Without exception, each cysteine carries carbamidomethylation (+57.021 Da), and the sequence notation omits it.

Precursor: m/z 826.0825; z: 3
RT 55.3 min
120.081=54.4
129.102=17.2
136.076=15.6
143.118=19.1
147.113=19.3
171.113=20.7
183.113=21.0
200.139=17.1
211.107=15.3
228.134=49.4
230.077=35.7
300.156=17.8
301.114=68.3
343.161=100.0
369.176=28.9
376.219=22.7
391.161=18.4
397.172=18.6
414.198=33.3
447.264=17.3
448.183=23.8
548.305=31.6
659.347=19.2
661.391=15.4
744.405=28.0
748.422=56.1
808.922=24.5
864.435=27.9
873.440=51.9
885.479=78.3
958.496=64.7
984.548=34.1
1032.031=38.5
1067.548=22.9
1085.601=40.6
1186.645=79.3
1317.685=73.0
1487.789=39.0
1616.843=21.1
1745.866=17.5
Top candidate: INDAFGIEEGLMTTVHSLTATQK
Estimated confidence: 0.99
Mods: none
Theoretical neutral mass: 2475.2315 Da
Mass error: -2.4 ppm
Bond coverage: 17 of 22
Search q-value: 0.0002
Precursor neutral mass: 2475.226 Da
Peptide ends: one end was not made by the enzyme
Order not shown by the fragments: I1-N2, G6-I7, G10-L11, T19-A20, T21-Q22
Explained peaks: {"Imm-F": 120.081, "y(1)-18": 129.102, "int(GI-28)": 143.118, "y(1)": 147.113, "int(GI)": 171.113, "a(2)": 200.139, "b(2)-17": 211.107, "b(2)": 228.134, "int(ND)": 230.077, "int(GIE)": 300.156, "int(NDA)": 301.114, "b(3)": 343.161, "y(3)": 376.219, "int(DAFG)": 391.161, "b(4)-17": 397.172, "b(4)": 414.198, "int(NDAF)": 448.183, "y(5)": 548.305, "y(12)^2": 659.347, "y(6)": 661.391, "y(14)^2": 744.405, "y(7)": 748.422, "y(15)^2": 808.922, "y(16)-18^2": 864.435, "y(16)^2": 873.440, "y(8)": 885.479, "y(18)^2": 958.496, "y(9)": 984.548, "y(19)^2": 1032.031, "y(20)^2": 1067.548, "y(10)": 1085.601, "y(11)": 1186.645, "y(12)": 1317.685, "y(14)": 1487.789, "y(15)": 1616.843, "y(16)": 1745.866}

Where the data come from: Sample source (organism): Saccharomyces cerevisiae. For digestion, trypsin was used. Peptides were fragmented with HCD and the spectra were recorded on Q Exactive HF.